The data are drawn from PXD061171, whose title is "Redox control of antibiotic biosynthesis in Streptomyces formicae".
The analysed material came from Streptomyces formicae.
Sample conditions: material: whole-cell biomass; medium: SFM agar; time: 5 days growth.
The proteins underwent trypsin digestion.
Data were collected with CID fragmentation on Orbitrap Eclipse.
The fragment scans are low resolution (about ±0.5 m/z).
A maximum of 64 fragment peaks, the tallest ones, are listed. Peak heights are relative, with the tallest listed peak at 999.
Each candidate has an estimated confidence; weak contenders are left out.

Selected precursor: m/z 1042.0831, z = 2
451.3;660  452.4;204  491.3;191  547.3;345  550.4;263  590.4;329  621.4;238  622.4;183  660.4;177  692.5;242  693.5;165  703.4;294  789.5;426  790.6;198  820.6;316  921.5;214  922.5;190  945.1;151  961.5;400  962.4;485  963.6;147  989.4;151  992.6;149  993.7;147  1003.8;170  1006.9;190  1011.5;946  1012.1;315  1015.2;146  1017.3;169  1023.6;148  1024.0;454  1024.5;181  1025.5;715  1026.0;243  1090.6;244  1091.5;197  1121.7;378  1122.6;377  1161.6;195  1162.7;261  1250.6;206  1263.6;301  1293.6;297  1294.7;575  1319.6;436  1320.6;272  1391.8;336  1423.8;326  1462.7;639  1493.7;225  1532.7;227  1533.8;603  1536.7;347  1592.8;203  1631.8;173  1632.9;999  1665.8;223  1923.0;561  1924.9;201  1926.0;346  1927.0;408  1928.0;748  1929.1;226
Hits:
1. (+304.21)-LELEGDEATGAAAVK(+304.21) selected as M+1: strong
2. (+304.21)-M(+15.99)VAGQEVSAWRPK(+304.21): very weak
The evidence is split between these peptides.
Explained intensity: 31% | Observed mass: 2082.152 Da (M+1 peak) | Residues whose order the peaks leave open: L1-E2, G5-D6
Fragment assignments, assuming the first: 451.3 (y1) | 452.4 (y1 isotope) | 547.3 (b2) | 550.4 (y2) | 621.4 (y3) | 660.4 (b3) | 692.5 (y4) | 789.5 (b4) | 790.6 (b4 isotope) | 820.6 (y6) | 921.5 (y7) | 961.5 (b6) | 992.6 (y8) | 1090.6 (b7) | 1091.5 (b7 isotope) | 1121.7 (y9) | 1161.6 (b8) | 1293.6 (y11) | 1319.6 (b10) | 1320.6 (b10 isotope) | 1532.7 (b13) | 1631.8 (b14)